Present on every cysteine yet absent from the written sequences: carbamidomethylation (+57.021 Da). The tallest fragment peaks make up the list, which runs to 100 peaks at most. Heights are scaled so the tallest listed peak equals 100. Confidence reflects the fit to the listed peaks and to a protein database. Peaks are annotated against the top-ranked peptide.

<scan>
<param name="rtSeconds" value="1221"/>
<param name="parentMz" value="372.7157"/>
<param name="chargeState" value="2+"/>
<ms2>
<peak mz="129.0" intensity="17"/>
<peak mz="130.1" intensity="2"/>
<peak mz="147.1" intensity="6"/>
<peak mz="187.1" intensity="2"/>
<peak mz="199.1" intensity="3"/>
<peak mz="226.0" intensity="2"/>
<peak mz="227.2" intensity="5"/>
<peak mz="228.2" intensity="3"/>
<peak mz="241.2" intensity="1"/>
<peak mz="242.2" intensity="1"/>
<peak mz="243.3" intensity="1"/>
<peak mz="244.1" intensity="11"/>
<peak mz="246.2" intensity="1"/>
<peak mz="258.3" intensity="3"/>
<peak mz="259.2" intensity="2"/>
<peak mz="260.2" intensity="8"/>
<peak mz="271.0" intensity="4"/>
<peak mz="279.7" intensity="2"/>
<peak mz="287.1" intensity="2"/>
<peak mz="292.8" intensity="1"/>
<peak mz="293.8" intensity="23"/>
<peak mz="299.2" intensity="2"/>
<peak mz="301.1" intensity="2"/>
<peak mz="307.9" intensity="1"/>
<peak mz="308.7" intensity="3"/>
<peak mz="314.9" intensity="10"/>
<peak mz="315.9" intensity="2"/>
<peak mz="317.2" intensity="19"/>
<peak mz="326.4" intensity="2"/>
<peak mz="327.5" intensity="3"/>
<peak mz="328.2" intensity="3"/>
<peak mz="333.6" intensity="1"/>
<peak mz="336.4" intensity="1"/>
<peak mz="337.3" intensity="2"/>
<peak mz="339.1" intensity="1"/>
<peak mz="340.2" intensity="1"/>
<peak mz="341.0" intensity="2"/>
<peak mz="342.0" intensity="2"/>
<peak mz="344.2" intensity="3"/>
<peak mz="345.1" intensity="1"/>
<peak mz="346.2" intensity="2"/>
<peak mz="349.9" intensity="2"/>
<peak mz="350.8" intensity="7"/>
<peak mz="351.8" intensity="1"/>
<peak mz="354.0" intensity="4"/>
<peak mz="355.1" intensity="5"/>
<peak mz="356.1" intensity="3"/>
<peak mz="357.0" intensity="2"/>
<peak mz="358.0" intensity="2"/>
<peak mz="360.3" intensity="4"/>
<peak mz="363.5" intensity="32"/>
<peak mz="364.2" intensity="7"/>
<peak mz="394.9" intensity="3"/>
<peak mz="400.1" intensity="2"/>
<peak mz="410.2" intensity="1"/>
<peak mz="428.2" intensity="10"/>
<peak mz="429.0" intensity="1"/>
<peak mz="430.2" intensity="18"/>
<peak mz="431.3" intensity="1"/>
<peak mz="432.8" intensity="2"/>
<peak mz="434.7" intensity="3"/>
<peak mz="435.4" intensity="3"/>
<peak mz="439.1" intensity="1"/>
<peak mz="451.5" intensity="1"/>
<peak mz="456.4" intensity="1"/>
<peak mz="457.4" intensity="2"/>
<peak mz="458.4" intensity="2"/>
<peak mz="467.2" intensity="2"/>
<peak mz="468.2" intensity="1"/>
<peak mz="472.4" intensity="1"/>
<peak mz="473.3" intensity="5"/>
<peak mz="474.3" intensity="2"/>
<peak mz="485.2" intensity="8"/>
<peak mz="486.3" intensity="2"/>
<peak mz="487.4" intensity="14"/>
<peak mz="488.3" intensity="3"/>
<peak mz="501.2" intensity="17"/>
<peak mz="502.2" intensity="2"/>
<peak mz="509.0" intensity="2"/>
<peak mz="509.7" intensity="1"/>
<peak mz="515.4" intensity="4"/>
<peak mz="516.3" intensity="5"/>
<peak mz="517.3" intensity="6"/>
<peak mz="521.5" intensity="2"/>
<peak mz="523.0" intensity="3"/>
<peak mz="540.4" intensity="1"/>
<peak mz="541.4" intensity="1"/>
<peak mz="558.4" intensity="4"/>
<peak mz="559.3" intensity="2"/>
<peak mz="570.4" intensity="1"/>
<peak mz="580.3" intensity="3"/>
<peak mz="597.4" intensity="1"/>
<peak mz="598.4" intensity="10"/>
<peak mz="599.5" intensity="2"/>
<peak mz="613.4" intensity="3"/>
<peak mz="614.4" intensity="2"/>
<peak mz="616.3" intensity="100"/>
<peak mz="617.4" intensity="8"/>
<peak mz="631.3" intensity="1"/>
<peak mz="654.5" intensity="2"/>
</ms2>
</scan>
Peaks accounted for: y6 616.3 | p-H2O(2+) 363.5 | y3 317.2 | y4 430.2 | b2 129.0 | y5 501.2 | b3 244.1 | b4 314.9 | b5 428.2 | b7 598.4 | b6 485.2 | y6+i 617.4 | y2 260.2 | y1 147.1 | b7-H2O 580.3 | y5+i 502.2 | a4 287.1 | b7+i 599.5 | b6+i 486.3 | b5+i 429.0 | y4+i 431.3
Proposed sequence: GADALGIK
Confidence: 99%
Alternatives: nothing close
Modifications: none | Chemical formula: C32H57N9O11 | Theoretical neutral mass: 743.4178 Da | Precursor mass error: -1.2 ppm | Explained intensity: 57% | Cleavages seen: 6 of 7 | Species: Bacillus subtilis | Observed mass: 743.417 Da | Specificity: one end was not made by the enzyme

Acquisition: Sample species: Bacillus subtilis subsp. subtilis str. 168. Protein digestion was performed with trypsin. The experiment used CID for fragmentation. MS2 resolution: low (0.5 m/z tolerance).